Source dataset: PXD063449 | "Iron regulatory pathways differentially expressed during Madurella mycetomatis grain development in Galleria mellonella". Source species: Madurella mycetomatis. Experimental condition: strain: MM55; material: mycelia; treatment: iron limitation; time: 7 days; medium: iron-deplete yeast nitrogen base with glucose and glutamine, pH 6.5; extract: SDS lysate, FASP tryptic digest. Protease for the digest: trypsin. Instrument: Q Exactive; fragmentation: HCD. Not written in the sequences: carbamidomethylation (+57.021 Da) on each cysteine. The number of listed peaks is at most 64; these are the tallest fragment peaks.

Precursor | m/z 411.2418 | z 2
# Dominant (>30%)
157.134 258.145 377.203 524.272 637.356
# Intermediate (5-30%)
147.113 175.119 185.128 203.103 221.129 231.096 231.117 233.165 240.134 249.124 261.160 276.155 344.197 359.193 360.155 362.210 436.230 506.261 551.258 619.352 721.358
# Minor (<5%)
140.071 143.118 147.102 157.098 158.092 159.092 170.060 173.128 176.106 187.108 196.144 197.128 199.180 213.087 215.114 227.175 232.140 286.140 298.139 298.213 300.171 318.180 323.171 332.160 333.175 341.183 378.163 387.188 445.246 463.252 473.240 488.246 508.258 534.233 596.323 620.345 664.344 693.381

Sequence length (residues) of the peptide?
7 residues long.

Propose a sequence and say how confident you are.
  AILFTEK: 0.99

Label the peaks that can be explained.
147.113 [y1], 157.134 [a2], 185.128 [b2], 199.180 [internal IL-28], 203.103 [internal TE-28], 213.087 [internal TE-18], 221.129 [internal FT-28], 227.175 [internal IL], 231.096 [internal TE], 233.165 [internal LF-28], 249.124 [internal FT], 258.145 [y2-18], 261.160 [internal LF], 276.155 [y2], 298.213 [b3], 344.197 [internal LFT-18], 359.193 [y3-18], 360.155 [internal FTE-18], 362.210 [internal LFT], 377.203 [y3], 378.163 [internal FTE], 506.261 [y4-18], 524.272 [y4], 637.356 [y5]

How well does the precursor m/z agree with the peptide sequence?
The m/z calculates to 411.2420, so the error is -0.5 ppm.

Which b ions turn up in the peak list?
b2 and b3.

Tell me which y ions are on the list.
y1, y2, y3, y4 and y5.

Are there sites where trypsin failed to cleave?
No.